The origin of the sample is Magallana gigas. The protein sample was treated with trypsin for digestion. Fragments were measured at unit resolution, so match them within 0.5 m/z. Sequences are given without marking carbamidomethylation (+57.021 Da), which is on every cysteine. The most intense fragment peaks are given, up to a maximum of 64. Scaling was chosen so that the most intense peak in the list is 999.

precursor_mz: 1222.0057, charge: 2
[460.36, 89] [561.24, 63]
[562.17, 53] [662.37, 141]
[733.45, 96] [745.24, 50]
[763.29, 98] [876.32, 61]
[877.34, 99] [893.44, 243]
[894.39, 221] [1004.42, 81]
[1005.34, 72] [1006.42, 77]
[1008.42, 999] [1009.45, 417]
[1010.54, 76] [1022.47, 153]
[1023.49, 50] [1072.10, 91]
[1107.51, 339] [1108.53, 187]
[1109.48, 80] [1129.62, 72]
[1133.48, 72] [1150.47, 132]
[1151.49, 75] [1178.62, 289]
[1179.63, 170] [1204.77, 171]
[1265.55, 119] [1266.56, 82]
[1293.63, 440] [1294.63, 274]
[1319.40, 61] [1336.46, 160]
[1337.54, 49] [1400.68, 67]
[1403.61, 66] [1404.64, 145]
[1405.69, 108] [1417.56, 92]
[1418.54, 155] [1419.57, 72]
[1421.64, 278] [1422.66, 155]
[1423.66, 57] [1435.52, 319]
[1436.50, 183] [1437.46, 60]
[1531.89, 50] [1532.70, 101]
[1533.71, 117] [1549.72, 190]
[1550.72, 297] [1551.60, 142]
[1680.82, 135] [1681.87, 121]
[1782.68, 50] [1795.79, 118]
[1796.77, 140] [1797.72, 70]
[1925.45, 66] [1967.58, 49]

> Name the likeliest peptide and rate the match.
NADMSEDMQQDAVDCATTALEK
Confidence in the match: 0.99

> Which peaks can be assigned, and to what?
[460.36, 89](y4) [561.24, 63](y5)
[562.17, 53](unknown) [662.37, 141](y6)
[733.45, 96](y7) [745.24, 50](b7-H2O)
[763.29, 98](b7) [876.32, 61](b8-H2O)
[877.34, 99](b8-NH3) [893.44, 243](y8)
[894.39, 221](unknown) [1004.42, 81](b9-H2O)
[1005.34, 72](unknown) [1006.42, 77](y18²⁺)
[1008.42, 999](y9) [1009.45, 417](y9 iso1)
[1010.54, 76](unknown) [1022.47, 153](b9)
[1023.49, 50](b9 iso1) [1072.10, 91](y19²⁺)
[1107.51, 339](y10) [1108.53, 187](y10 iso1)
[1109.48, 80](unknown) [1129.62, 72](y20²⁺)
[1133.48, 72](b10-NH3) [1150.47, 132](b10)
[1151.49, 75](b10 iso1) [1178.62, 289](y11)
[1179.63, 170](y11 iso1) [1204.77, 171](unknown)
[1265.55, 119](b11) [1266.56, 82](b11 iso1)
[1293.63, 440](y12) [1294.63, 274](y12 iso1)
[1319.40, 61](b12-NH3) [1336.46, 160](b12)
[1337.54, 49](b12 iso1) [1400.68, 67](unknown)
[1403.61, 66](y13-H2O) [1404.64, 145](y13-NH3)
[1405.69, 108](y13-NH3 iso1) [1417.56, 92](b13-H2O)
[1418.54, 155](b13-NH3) [1419.57, 72](b13-NH3 iso1)
[1421.64, 278](y13) [1422.66, 155](y13 iso1)
[1423.66, 57](unknown) [1435.52, 319](b13)
[1436.50, 183](b13 iso1) [1437.46, 60](unknown)
[1531.89, 50](unknown) [1532.70, 101](y14-NH3)
[1533.71, 117](unknown) [1549.72, 190](y14)
[1550.72, 297](b14) [1551.60, 142](b14 iso1)
[1680.82, 135](y15) [1681.87, 121](y15 iso1)
[1782.68, 50](unknown) [1795.79, 118](y16)
[1796.77, 140](y16 iso1) [1797.72, 70](unknown)
[1925.45, 66](unknown) [1967.58, 49](unknown)